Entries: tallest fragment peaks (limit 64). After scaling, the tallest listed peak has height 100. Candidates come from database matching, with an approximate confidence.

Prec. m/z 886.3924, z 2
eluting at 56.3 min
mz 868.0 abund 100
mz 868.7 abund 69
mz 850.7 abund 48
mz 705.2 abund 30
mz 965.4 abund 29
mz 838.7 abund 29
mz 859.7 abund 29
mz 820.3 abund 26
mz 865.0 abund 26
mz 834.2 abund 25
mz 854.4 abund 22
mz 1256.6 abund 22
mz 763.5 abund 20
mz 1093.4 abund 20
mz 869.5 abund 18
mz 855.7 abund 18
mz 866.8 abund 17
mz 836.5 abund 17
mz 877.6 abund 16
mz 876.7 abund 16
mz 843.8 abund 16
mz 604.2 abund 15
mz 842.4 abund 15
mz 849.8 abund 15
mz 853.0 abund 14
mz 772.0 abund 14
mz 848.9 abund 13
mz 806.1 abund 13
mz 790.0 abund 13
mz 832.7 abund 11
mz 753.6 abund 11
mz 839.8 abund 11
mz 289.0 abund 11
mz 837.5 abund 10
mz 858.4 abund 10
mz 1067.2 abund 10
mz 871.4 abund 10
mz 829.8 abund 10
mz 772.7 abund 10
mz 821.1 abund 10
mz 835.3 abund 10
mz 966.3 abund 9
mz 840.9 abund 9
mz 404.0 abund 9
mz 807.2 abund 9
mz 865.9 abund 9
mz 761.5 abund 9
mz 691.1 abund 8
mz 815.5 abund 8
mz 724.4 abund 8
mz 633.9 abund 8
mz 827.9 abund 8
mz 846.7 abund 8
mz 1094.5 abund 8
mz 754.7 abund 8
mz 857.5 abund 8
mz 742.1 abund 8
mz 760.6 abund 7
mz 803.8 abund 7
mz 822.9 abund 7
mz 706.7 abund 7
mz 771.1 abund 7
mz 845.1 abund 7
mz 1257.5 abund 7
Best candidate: VEGTEYQMETSLDNR
Estimated confidence: confident
Modifications: none
Elemental formula: C72H114N20O30S
Theoretical neutral mass: 1770.7730 Da
Precursor error: -1.6 ppm
Explained intensity: 21%
Backbone bonds with an ion: 8 of 14
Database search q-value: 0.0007
Residues whose order the peaks leave open: V1-E5, S11-L12, N14-R15
Interpreted peaks: {"705.2": "y6", "965.4": "y8", "834.2": "y7", "1256.6": "y10", "1093.4": "y9", "877.6": "precursor-H2O^2", "604.2": "y5", "289.0": "y2", "1067.2": "b9", "835.3": "y7 iso1", "966.3": "y8 iso1", "404.0": "y3", "1094.5": "y9 iso1", "1257.5": "y10 iso1"}

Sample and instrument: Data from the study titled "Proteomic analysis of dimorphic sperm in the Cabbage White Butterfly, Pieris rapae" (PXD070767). The biological source of the sample is Pieris rapae rapae. Recorded for this sample: health: wild-caught adult male. Protease for the digest: trypsin. The instrument was Orbitrap Fusion Lumos, and the fragmentation method was CID. Fragment tolerance: 0.5 m/z.